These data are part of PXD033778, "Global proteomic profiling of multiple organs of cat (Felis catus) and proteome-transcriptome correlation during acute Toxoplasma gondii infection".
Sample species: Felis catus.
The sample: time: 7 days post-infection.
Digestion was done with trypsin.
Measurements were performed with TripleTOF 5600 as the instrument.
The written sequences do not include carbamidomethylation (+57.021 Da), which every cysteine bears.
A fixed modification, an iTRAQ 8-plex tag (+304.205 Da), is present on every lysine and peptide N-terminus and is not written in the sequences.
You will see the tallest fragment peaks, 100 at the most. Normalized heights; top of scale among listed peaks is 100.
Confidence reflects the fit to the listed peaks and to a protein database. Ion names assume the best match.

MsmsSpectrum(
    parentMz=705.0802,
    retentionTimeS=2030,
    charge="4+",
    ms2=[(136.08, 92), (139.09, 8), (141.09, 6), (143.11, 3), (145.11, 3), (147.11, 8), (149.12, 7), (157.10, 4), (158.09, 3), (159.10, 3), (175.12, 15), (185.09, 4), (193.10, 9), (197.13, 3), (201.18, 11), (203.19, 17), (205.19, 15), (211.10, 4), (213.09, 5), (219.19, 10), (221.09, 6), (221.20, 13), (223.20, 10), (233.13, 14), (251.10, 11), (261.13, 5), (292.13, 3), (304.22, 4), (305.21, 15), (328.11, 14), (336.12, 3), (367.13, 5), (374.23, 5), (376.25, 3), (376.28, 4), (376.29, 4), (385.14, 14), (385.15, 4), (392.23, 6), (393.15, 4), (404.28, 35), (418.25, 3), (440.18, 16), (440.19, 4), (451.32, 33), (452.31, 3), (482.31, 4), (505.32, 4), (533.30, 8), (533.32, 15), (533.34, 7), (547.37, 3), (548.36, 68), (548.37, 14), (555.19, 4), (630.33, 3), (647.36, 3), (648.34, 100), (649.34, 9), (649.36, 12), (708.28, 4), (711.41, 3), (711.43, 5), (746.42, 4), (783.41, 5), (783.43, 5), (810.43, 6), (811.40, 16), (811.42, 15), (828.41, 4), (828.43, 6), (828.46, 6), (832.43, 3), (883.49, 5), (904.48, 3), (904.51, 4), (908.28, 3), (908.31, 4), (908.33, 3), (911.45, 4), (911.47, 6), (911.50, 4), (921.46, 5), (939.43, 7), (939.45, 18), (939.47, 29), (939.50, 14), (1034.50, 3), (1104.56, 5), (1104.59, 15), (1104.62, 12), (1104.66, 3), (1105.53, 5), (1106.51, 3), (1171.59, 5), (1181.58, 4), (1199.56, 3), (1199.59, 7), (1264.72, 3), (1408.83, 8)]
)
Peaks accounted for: [(451.32, "y(1) +K"), (548.37, "y(2) +P"), (711.43, "y(3) +Y"), (883.49, "y(5) +GD"), (404.28, "b(1) +V"), (533.32, "b(2) +E"), (648.34, "b(3) +D"), (811.42, "b(4) +Y"), (939.47, "b(5) +Q"), (1199.59, "b(7) +PY"), (630.33, "b(3)-H2O"), (921.46, "b(5)-H2O"), (1181.58, "b(7)-H2O"), (376.29, "a(1)"), (505.32, "a(2)"), (911.47, "a(5)"), (1171.59, "a(7)"), (328.11, "int PDD"), (336.12, "int YGD"), (385.14, "int PDDG"), (136.08, "Imm-Y"), (305.21, "intact tag")]
Candidate sequences:
* VEDYQPYPDDGMGYGDYPK [99%]
Chemical formula: C113[13C]14H181N27[15N]2O41S
Calculated mass: 2816.3101 Da
Precursor error: -6.5 ppm
Matched intensity: 43%
Bonds covered: 10 of 18
Precursor neutral mass: 2816.292 Da
Order not shown by the fragments: P6-Y7, P8-Y14, G15-D16